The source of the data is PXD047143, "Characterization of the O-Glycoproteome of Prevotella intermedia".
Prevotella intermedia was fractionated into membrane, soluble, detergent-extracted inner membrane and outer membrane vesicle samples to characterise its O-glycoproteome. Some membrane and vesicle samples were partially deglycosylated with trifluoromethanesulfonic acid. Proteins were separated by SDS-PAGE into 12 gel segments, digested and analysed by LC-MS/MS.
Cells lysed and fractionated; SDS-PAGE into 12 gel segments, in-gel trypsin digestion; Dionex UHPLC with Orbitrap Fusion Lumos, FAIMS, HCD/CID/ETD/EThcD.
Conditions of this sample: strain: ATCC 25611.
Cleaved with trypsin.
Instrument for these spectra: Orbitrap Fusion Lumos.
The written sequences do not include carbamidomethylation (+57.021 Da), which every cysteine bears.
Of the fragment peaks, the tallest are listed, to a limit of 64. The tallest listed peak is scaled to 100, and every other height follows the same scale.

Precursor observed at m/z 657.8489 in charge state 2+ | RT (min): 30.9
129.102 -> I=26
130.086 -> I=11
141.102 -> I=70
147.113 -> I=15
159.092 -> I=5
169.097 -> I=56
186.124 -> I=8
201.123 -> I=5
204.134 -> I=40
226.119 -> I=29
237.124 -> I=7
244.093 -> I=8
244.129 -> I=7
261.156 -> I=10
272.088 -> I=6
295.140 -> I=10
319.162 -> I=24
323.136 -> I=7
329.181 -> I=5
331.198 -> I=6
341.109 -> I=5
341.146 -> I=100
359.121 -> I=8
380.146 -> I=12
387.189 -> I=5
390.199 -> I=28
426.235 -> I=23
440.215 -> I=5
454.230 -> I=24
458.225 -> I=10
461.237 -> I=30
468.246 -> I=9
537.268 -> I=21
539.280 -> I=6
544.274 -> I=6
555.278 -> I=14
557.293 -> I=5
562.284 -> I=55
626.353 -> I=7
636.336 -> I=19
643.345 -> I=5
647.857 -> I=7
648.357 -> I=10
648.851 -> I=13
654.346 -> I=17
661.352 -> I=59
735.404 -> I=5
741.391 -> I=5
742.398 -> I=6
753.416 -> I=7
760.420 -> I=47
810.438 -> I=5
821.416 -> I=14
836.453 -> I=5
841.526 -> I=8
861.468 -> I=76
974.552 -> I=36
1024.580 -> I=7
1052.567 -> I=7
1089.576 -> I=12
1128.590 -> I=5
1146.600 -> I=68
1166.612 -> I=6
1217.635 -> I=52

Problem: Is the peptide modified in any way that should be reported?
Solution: No, there is none to report.

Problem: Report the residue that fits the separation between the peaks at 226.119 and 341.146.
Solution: Measured gap 115.027 versus residue mass 115.027: a match to aspartate (D).

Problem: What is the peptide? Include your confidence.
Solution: PAGDLTVVTAADGK [almost certain]

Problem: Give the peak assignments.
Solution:
mz,ion
147.113,y_1
204.134,y_2
319.162,y_3
390.199,y_4
461.237,y_5
562.284,y_6
661.352,y_7
760.420,y_8
861.468,y_9
974.552,y_10
1089.576,y_11
1146.600,y_12
1217.635,y_13
169.097,b_2
226.119,b_3
341.146,b_4
454.230,b_5
555.278,b_6
654.346,b_7
753.416,b_8
129.102,y_1-H2O
130.086,y_1-NH3
186.124,y_2-H2O
544.274,y_6-H2O
643.345,y_7-H2O
1128.590,y_12-H2O
323.136,b_4-H2O
537.268,b_6-H2O
636.336,b_7-H2O
735.404,b_8-H2O
836.453,b_9-H2O
141.102,a_2
426.235,a_5
626.353,a_7
201.123,TV internal
244.093,AGD internal
244.129,TAA internal
387.189,GDLT internal

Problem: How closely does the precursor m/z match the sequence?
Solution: The expected m/z is 657.8486, making the error +0.4 ppm.

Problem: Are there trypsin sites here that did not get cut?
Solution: No, none.